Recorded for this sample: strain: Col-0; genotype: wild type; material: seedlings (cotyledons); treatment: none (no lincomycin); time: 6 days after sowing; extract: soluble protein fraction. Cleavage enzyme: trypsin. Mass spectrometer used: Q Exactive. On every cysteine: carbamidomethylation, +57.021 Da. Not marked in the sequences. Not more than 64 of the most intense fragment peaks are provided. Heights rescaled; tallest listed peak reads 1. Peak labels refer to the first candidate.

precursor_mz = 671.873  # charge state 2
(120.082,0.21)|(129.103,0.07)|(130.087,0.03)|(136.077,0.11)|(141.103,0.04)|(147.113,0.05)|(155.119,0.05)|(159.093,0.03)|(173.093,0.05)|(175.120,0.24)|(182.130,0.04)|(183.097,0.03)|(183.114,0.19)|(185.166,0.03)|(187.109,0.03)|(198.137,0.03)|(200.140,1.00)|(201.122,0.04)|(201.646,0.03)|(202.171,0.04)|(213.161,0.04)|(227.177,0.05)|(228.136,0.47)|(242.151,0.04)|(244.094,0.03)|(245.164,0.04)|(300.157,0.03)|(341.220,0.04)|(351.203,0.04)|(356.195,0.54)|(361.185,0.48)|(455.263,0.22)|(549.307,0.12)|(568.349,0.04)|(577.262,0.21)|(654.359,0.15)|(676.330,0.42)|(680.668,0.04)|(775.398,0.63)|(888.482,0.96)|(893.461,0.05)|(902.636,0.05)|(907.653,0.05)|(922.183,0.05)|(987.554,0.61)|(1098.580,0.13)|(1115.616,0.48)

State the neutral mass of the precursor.
1341.731 Da, obtained as 2 × (m/z − 1.00728).

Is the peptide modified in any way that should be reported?
No, none.

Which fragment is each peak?
200.140 a2, 888.482 y8, 775.398 y7, 987.554 y9, 356.195 b3, 1115.616 y10, 361.185 y3, 228.136 b2, 676.330 y6, 175.120 y1, 455.263 b4, 577.262 y5, 1098.580 y10-17, 549.307 y10-18^2, 341.220 int IQV, 213.161 int VI, 568.349 b5, 242.151 int IQ, 185.166 int VI-28

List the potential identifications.
- NIQVIVVTDGER - 99%

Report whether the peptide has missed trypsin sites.
None were missed.

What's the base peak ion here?
At m/z 200.140 the ion is a2, which denotes the first 2 residues (NI), charge 1+, minus CO.

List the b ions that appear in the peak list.
b2, b3, b4 and b5.

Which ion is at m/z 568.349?
The peak at m/z 568.349 is b5: the first 5 residues (NIQVI), charge 1+.